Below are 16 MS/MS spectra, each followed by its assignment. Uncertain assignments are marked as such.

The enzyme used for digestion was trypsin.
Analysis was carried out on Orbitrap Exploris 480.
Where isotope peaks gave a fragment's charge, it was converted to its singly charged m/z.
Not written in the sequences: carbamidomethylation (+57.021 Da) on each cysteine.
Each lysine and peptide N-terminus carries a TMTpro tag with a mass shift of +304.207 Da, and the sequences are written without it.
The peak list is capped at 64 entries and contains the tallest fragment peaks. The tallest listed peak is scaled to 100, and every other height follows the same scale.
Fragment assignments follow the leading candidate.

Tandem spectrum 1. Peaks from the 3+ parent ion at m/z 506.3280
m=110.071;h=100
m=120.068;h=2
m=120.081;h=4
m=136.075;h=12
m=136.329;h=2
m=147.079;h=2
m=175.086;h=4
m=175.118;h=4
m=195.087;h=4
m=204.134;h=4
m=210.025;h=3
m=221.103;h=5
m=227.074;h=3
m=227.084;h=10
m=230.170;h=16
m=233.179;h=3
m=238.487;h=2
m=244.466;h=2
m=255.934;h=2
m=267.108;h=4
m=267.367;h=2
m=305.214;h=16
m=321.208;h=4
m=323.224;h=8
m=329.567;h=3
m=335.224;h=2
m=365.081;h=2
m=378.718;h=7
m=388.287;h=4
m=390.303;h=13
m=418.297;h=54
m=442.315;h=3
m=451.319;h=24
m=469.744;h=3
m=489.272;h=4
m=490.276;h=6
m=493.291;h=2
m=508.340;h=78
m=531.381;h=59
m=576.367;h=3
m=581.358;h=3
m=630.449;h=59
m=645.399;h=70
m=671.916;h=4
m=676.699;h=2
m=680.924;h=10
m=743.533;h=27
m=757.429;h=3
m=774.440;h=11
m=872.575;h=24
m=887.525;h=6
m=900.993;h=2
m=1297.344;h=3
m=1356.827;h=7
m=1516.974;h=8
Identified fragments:
110.071: immonium H
508.340: y2+
645.399: y3+
531.381: b2+
630.449: b3+
418.297: b1+
743.533: b4+
451.319: y1+
872.575: b5+
305.214: intact tag
390.303: a1+
774.440: y4+
1516.974: prec+
378.718: y4-H2O++
887.525: y5+
195.087: HG internal
267.108: EH internal
Sequence: IIVLEHGK
Match confidence: 98%
Other candidates: none found
Chemical formula: C58[13C]14H123N13[15N]4O17; Cleavages seen: 7 of 7; Order taken from the database: none

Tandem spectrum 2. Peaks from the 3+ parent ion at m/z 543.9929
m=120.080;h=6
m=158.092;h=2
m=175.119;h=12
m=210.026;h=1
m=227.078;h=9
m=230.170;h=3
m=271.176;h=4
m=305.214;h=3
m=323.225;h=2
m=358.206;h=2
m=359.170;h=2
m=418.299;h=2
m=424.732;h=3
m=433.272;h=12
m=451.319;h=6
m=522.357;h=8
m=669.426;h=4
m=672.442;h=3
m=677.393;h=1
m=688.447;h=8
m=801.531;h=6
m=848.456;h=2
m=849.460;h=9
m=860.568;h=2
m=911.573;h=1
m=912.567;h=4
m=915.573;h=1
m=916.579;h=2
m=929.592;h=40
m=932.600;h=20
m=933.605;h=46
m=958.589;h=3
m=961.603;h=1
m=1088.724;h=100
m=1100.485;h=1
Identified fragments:
433.272: b1+
522.357: y2+
120.080: immonium F
451.319: y1+
669.426: y3+
305.214: intact tag
848.456: b5+
677.393: b3+
Sequence: QPFNGLFAK
Match confidence: 90%
Other candidates: none found
Chemical formula: C65[13C]14H122N14[15N]4O18; Cleavages seen: 6 of 8; Order taken from the database: P2-F3, N4-G5

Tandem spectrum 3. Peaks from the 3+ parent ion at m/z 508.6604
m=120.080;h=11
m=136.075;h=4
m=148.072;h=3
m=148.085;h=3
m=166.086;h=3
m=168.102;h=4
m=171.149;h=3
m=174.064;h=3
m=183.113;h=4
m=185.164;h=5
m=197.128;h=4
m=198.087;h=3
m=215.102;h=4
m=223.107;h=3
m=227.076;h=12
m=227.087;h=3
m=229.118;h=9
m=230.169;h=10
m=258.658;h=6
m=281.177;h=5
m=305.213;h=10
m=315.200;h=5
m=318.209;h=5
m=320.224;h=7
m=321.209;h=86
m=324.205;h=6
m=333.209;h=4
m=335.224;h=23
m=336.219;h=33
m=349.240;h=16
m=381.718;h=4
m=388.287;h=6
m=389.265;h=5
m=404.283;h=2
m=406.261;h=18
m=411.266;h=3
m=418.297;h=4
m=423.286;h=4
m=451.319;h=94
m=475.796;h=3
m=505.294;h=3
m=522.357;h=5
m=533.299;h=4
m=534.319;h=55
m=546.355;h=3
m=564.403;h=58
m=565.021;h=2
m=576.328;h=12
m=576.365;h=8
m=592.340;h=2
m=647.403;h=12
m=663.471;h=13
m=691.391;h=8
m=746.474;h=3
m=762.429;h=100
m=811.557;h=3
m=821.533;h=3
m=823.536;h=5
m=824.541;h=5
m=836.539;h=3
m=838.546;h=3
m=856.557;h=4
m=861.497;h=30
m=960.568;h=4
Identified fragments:
762.429: b4+
451.319: y1+
564.403: y2+
534.319: b2+
861.497: b5+
406.261: b1+
663.471: y3+
647.403: b3+
305.213: intact tag
229.118: ID internal
960.568: b6+
215.102: DV internal
Sequence: TQIDVVLK
Match confidence: 98%
Other candidates: none found
Chemical formula: C57[13C]14H124N12[15N]4O19; Cleavages seen: 7 of 7; Order taken from the database: none

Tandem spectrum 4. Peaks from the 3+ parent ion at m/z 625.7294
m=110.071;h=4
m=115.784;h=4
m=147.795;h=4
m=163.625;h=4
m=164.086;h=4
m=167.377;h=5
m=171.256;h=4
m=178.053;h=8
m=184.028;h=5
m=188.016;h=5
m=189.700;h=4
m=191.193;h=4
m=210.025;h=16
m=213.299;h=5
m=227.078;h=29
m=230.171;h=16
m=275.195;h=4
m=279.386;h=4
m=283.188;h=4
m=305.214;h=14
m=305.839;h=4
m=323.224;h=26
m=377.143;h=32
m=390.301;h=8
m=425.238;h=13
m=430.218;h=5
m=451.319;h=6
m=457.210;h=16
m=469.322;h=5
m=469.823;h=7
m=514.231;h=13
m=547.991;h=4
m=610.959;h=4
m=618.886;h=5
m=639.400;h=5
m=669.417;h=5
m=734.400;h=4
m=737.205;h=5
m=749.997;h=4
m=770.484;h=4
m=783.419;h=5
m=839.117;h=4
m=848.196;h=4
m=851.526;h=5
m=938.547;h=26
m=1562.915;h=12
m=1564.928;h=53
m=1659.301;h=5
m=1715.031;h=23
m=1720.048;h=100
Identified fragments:
938.547: y6+
305.214: intact tag
390.301: a1+
451.319: y1+
639.400: y3+
669.417: b7++
469.322: b3++
Sequence: ISKPTTTSK
Match confidence: 55%
Other candidates: none found

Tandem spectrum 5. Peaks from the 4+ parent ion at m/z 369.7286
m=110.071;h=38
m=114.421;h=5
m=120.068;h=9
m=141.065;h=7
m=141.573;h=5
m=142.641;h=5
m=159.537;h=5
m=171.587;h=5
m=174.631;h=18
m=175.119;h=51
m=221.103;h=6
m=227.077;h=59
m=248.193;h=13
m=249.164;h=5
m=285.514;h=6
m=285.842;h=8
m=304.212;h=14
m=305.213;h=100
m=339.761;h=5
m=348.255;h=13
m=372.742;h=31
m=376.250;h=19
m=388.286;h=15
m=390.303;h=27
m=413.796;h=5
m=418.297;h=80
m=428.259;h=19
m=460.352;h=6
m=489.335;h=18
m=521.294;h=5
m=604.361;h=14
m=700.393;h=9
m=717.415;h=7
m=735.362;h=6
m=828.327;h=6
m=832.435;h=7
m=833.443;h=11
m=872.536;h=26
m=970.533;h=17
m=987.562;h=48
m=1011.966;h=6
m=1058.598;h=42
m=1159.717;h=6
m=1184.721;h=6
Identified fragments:
305.213: intact tag
418.297: b1+
175.119: y1+
987.562: y5+
1058.598: y6+
110.071: immonium H
372.742: y3++
390.303: a1+
872.536: y4+
428.259: y4-NH3++
489.335: b2+
970.533: y5-NH3+
604.361: b3+
304.212: y2++
521.294: y6-NH3++
Sequence: LADQHKR
Match confidence: 98%
Other candidates: none found
Chemical formula: C52[13C]14H112N16[15N]4O17; Cleavages seen: 6 of 6; Order taken from the database: none

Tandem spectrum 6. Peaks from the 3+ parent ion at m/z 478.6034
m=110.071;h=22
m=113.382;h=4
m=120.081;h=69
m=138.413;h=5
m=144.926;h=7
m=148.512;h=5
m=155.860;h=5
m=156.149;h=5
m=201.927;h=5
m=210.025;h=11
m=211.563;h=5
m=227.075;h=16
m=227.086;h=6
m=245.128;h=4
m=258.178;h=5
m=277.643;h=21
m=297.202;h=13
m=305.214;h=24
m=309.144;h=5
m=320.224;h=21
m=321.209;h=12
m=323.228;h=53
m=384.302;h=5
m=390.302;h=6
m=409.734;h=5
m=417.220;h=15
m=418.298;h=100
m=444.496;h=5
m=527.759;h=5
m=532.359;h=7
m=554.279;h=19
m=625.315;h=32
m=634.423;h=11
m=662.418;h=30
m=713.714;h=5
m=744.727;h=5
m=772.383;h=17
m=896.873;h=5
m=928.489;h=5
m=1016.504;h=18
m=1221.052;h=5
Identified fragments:
418.298: b1+
120.081: immonium F
625.315: y5+
662.418: b3+
305.214: intact tag
110.071: immonium H
277.643: y4++
554.279: y4+
1016.504: y8+
772.383: y6+
417.220: y3+
634.423: a3+
390.302: a1+
245.128: PF internal
Sequence: LPFFAHNQR
Match confidence: 85%
Other candidates: none found
Chemical formula: C61[13C]7H101N17[15N]2O15; Cleavages seen: 5 of 8; Order taken from the database: P2-F3, N7-R9

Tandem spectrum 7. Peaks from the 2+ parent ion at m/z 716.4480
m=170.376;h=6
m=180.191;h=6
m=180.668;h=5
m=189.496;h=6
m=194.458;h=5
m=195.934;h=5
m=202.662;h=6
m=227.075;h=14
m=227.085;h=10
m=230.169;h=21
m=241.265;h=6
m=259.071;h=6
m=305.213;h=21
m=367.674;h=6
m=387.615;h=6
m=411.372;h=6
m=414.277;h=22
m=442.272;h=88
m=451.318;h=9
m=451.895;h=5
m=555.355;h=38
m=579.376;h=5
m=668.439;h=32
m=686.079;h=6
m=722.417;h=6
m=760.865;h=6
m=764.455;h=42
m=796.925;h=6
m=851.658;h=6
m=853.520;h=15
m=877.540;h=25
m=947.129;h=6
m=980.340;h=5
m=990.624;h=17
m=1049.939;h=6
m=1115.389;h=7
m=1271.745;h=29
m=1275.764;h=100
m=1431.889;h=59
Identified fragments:
442.272: b1+
1431.889: prec+
764.455: y4+
555.355: b2+
668.439: b3+
877.540: y5+
414.277: a1+
305.213: intact tag
990.624: y6+
853.520: b5+
451.318: y1+
579.376: y2+
Sequence: HIIGQQK
Match confidence: 75%
Other candidates: none found

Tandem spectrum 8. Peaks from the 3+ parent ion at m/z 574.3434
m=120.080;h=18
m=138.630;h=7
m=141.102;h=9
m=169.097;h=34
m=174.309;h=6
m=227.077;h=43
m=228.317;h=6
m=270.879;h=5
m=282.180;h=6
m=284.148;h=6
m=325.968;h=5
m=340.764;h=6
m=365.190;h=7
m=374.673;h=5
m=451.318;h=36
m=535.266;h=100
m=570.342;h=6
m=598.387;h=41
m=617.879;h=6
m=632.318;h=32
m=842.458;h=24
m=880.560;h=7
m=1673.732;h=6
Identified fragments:
535.266: b2+
598.387: y2+
451.318: y1+
169.097: PA internal
632.318: b3+
842.458: b5+
120.080: immonium F
141.102: PA-CO internal
282.180: LPA internal
Sequence: DDPPLPALFK
Match confidence: 90%
Other candidates: none found
Chemical formula: C69[13C]14H131N13[15N]4O21; Cleavages seen: 5 of 9; Order taken from the database: D1-D2, P4-L5, P6-L8

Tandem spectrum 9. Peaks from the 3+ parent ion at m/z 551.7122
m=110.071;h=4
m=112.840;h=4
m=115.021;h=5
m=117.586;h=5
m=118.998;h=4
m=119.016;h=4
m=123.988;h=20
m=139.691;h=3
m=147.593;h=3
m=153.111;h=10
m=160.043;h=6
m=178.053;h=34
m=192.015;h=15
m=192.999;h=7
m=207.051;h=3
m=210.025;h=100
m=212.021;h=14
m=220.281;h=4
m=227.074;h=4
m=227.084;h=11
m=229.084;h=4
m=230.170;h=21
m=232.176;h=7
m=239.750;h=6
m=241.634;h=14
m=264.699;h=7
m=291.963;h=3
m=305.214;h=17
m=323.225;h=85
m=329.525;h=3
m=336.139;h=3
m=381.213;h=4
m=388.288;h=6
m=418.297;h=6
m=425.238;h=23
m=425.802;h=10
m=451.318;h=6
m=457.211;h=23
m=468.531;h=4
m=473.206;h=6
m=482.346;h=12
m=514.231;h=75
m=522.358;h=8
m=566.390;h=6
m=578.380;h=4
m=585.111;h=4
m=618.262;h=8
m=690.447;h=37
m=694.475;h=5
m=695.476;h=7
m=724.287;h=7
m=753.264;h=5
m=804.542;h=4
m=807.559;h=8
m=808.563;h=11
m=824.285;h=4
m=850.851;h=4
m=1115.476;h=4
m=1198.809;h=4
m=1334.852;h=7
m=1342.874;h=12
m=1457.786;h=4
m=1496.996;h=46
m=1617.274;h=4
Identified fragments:
690.447: y4+
305.214: intact tag
482.346: b3++
425.802: b2++
522.358: y2+
566.390: b5++
451.318: y1+
418.297: b1+
Sequence: LKIPAAK
Match confidence: 70%
Other candidates: none found

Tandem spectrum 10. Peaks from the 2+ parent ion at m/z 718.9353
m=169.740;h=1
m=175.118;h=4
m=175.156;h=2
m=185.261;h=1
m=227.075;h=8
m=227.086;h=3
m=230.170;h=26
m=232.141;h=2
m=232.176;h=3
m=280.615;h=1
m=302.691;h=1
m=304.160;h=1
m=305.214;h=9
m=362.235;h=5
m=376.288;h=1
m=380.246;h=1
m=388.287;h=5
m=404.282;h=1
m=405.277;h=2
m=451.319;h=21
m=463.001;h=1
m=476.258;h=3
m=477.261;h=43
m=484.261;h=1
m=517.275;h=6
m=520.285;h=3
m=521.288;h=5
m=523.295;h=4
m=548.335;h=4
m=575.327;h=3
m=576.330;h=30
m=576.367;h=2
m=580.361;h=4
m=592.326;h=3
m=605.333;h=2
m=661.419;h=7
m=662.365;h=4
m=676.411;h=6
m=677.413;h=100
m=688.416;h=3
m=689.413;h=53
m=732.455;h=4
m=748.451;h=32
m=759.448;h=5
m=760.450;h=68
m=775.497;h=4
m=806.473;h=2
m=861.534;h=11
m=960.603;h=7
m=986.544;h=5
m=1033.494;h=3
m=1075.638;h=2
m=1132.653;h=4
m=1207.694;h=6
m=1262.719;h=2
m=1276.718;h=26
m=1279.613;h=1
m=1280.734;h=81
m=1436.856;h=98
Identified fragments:
677.413: y3+
1436.856: prec+
760.450: b5+
689.413: b4+
477.261: b2+
748.451: y4+
576.330: b3+
451.319: y1+
861.534: y5+
305.214: intact tag
661.419: a4+
960.603: y6+
986.544: b7+
362.235: b1+
732.455: a5+
580.361: y2+
548.335: a3+
1075.638: y7+
Sequence: GDVLAPEK
Match confidence: 99%
Other candidates: none found
Chemical formula: C52[13C]14H111N11[15N]4O19; Cleavages seen: 7 of 7; Order taken from the database: none

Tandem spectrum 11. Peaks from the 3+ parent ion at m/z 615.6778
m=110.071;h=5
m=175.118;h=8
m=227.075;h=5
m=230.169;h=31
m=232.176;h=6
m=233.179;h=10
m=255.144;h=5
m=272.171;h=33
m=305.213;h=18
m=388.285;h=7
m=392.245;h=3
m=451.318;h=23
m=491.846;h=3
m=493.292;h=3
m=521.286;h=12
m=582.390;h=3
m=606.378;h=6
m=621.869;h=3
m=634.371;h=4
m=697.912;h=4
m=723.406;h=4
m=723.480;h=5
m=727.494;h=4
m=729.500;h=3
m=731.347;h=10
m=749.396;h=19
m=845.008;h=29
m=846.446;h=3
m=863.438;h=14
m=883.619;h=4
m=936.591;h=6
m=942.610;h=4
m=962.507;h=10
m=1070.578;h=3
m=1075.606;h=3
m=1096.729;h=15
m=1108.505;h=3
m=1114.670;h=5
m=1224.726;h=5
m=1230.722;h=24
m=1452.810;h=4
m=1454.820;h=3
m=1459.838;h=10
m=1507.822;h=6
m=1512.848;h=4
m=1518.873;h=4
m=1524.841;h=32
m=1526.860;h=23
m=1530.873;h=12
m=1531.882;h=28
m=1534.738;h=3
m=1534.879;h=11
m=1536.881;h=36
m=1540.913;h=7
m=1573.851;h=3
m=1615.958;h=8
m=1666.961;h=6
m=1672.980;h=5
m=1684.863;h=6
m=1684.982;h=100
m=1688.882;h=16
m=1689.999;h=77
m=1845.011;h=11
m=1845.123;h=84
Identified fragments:
272.171: y2+
305.213: intact tag
1845.011: prec+
731.347: y6+
175.118: y1+
1224.726: b5-H2O+
255.144: y2-NH3+
1114.670: b4+
1573.851: b8+
621.869: b5++
1108.505: y9+
Sequence: KVYDQMAEPR
Match confidence: 90%
Other candidates: none found
Chemical formula: C69[13C]14H135N17[15N]4O23S; Cleavages seen: 5 of 9; Order taken from the database: V2-D4, M6-E8

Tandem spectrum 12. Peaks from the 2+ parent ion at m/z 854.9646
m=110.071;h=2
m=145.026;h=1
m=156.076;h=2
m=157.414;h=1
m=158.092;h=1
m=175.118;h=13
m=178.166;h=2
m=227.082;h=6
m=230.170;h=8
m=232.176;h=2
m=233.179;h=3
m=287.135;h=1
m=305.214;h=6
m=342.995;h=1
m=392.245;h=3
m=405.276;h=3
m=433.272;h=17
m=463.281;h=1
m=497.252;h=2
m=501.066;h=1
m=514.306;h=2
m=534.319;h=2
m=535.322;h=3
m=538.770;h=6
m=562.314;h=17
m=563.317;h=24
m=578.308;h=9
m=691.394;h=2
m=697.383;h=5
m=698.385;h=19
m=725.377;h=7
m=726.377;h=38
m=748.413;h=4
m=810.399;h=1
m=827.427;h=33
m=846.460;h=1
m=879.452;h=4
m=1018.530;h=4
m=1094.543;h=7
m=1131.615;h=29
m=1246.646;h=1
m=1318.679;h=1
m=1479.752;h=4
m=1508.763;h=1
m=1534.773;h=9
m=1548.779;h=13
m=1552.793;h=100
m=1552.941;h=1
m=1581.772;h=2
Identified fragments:
1131.615: y10+
175.118: y1+
578.308: b3+
1094.543: b8+
305.214: intact tag
748.413: b5+
879.452: b6+
1018.530: y9+
392.245: b1+
691.394: b4+
158.092: y1-NH3+
1246.646: y11+
287.135: y2-NH3+
463.281: b2+
Sequence: SADLGMNTVLVER
Match confidence: 99%
Other candidates: none found
Chemical formula: C66[13C]7H126N18[15N]2O24S; Cleavages seen: 8 of 12; Order taken from the database: N7-T8, V9-E12

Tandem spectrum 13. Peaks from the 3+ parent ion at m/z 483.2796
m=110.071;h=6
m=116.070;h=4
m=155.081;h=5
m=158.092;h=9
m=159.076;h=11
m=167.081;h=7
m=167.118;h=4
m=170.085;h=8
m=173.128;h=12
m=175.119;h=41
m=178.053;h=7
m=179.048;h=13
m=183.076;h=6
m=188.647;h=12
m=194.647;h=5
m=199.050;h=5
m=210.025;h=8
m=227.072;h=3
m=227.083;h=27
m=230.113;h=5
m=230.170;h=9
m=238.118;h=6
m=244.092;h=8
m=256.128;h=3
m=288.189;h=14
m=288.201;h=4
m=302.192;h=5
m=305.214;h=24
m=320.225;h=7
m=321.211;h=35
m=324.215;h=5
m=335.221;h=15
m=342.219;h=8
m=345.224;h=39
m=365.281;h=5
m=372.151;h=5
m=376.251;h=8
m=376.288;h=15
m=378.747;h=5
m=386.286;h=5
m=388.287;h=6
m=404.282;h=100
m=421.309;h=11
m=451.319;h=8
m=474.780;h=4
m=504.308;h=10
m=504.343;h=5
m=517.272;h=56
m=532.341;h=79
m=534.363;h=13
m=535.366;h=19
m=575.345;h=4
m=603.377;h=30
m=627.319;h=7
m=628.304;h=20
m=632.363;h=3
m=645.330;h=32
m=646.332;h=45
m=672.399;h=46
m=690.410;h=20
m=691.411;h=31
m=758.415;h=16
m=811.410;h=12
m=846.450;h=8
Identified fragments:
404.282: b1+
532.341: b2+
517.272: y5+
672.399: b4-H2O+
175.119: y1+
345.224: y3+
645.330: y6+
603.377: b3+
305.214: intact tag
690.410: b4+
628.304: y6-NH3+
758.415: y7+
376.288: a1+
159.076: AS internal
158.092: y1-NH3+
244.092: GDA internal
627.319: y6-H2O+
372.151: QGDA internal
504.343: a2+
Sequence: VQASIQGDAVR
Match confidence: 99%
Other candidates: none found
Chemical formula: C55[13C]7H107N17[15N]2O20; Cleavages seen: 8 of 10; Order taken from the database: G7-D8, A9-V10

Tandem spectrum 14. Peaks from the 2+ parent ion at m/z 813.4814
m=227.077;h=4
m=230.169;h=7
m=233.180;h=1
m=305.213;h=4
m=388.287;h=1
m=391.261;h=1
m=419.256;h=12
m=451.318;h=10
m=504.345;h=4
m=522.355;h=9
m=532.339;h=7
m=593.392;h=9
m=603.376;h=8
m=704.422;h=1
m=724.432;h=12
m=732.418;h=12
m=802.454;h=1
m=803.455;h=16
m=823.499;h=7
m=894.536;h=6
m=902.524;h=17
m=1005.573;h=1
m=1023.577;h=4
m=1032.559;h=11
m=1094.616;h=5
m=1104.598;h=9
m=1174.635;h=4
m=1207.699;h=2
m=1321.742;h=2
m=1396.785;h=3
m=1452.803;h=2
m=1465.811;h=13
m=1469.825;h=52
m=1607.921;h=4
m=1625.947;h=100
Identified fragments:
1625.947: prec+
902.524: b6+
803.455: b5+
419.256: b1+
732.418: b4+
724.432: y4+
451.318: y1+
1104.598: b8+
522.355: y2+
593.392: y3+
603.376: b3+
532.339: b2+
823.499: y5+
894.536: y6+
1094.616: y8+
1023.577: y7+
504.345: a2+
305.213: intact tag
1207.699: y9+
391.261: a1+
704.422: a4+
1005.573: y7-H2O+
Sequence: NIAEAVMAAK
Match confidence: 99%
Other candidates: none found
Chemical formula: C59[13C]14H126N14[15N]4O20S; Cleavages seen: 9 of 9; Order taken from the database: none

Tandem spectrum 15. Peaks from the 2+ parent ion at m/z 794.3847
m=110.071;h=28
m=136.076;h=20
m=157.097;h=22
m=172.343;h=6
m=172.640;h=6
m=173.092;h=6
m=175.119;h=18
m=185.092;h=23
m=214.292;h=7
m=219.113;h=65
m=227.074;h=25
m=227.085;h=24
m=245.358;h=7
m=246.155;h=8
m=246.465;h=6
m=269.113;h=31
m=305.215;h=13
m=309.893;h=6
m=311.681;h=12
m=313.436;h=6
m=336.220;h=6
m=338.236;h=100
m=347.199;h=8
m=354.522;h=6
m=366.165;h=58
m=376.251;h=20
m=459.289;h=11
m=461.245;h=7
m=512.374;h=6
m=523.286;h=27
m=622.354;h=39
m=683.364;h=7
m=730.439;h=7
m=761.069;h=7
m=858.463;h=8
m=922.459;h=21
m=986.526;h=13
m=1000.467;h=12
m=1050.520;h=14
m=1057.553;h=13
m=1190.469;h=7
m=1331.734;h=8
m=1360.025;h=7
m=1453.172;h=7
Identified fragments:
366.165: y3+
622.354: b3+
269.113: y2+
523.286: b2+
922.459: b6+
376.251: b1+
136.076: immonium Y
1050.520: b7+
1057.553: b8-CH4SO+
305.215: intact tag
986.526: b7-CH4SO+
459.289: b2-CH4SO+
858.463: b6-CH4SO+
Sequence: AM(ox)VANDQATPSY
Match confidence: 99%
Other candidates: none found
Chemical formula: C61[13C]7H107N15[15N]2O24S; Cleavages seen: 7 of 11; Order taken from the database: A4-D6, A8-T9, S11-Y12

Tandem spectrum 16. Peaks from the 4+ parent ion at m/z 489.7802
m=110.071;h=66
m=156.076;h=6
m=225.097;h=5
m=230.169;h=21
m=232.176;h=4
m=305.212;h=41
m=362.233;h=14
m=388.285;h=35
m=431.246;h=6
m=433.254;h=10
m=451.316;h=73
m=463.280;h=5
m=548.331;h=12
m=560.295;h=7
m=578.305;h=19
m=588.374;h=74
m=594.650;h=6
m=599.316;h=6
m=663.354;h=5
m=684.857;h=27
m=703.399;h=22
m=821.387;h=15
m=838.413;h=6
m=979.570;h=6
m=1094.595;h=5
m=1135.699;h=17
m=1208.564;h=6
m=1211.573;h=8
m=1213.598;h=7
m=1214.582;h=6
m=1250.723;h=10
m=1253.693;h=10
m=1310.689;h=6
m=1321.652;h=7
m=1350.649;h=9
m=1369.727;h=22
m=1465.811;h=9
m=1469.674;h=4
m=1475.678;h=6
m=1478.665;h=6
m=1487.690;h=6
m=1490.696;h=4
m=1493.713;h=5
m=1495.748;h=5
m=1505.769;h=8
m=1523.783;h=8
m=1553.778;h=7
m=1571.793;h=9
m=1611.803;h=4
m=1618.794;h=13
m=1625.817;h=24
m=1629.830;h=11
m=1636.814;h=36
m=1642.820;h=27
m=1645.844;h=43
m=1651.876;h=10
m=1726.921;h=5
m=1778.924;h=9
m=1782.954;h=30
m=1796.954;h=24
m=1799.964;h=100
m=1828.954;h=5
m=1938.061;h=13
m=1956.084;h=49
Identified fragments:
588.374: y2+
451.316: y1+
110.071: immonium H
1956.084: prec+
305.212: intact tag
684.857: b7++
703.399: y3+
578.305: b3+
1135.699: y4+
821.387: b5+
362.233: b1+
1253.693: b6+
1250.723: y5+
1465.811: y7+
1505.769: b8+
560.295: b3-H2O+
463.280: a2+
663.354: DKD internal
Sequence: GESQDKDHK
Match confidence: 99%
Other candidates: none found
Chemical formula: C65[13C]21H141N17[15N]6O27; Cleavages seen: 8 of 8; Order taken from the database: none